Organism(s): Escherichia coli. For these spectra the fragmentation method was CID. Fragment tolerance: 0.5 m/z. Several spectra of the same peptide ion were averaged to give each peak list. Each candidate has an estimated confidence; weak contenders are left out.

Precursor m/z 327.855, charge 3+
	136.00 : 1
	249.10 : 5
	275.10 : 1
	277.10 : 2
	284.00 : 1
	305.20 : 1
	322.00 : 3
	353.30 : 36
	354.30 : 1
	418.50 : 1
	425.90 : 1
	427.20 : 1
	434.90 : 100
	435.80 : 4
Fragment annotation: 434.90 is y7^2 | 353.30 is y6^2 | 249.10 is a2 | 322.00 is precursor-18^3 | 277.10 is b2
ID: LYRPFSAK
Posterior probability: 99%
Mods: none
Formula: C47H72N12O11
Theoretical neutral mass: 980.5444 Da
Bonds covered: 2 of 7